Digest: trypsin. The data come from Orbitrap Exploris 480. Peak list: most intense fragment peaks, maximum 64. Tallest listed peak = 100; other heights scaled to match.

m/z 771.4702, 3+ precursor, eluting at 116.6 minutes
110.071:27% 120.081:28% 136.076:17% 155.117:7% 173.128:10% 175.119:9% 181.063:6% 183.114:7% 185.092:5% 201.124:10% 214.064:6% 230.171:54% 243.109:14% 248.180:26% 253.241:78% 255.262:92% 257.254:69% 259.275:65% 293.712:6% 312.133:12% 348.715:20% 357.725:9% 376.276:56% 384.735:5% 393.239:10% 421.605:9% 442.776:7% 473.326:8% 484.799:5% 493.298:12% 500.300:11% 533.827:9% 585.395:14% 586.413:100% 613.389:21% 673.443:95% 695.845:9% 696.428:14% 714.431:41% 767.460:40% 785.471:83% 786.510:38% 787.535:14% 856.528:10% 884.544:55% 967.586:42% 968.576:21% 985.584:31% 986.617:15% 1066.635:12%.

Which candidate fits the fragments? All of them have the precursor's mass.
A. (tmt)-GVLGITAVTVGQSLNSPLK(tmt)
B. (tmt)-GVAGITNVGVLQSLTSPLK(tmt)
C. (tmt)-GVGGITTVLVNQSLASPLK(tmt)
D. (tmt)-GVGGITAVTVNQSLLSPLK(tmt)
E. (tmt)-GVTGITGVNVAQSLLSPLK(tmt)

D, namely (tmt)-GVGGITAVTVNQSLLSPLK(tmt). The counts of b and y ions that match are 4 for A, 4 for B, 7 for C, 10 for D and 4 for E.

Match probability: 0.99
Peak assignments: int VT-CO = 173.128, int VT-H2O = 183.114, int SP = 185.092, int VT = 201.124, tag ion = 230.171, int NQ = 243.109, y3^2 = 293.712, y1 = 376.276, b4 = 500.300, a5 = 585.395, y3 = 586.413, b5 = 613.389, y4 = 673.443, b6-H2O = 696.428, b6 = 714.431, b7-H2O = 767.460, b7 = 785.471, b8 = 884.544, b9-H2O = 967.586, b9 = 985.584, b10-H2O = 1066.635